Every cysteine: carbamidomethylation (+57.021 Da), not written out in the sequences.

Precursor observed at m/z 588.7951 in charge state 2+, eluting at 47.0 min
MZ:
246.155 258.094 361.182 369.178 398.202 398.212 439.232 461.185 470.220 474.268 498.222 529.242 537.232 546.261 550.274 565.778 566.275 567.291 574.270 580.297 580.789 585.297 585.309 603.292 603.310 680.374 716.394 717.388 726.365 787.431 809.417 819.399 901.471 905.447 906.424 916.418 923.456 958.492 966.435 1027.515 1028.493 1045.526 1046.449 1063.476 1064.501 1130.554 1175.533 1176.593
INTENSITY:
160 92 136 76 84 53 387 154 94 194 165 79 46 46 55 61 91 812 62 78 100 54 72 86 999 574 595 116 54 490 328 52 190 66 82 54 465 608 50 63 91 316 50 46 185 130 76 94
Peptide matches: {"MSGNAIELDAR": "90%"}
Monoisotopic mass: 1175.5605 Da | Precursor error: +12.9 ppm | Explained intensity: 47% | Cleavages seen: 9 of 10 | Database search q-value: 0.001 | Residues whose order the peaks leave open: A10-R11
Ion assignments: 246.155 [y2]; 258.094 [b3-H2O]; 361.182 [y3]; 461.185 [b5]; 474.268 [y4]; 574.270 [b6]; 585.297 [y5-H2O]; 603.310 [y5]; 716.394 [y6]; 787.431 [y7]; 901.471 [y8]; 958.492 [y9]; 1027.515 [y10-H2O]; 1028.493 [y10-NH3]; 1045.526 [y10]

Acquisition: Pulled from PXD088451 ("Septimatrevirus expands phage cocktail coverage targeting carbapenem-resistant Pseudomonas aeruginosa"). The peptides result from digestion with trypsin. Acquisition was done on timsTOF HT.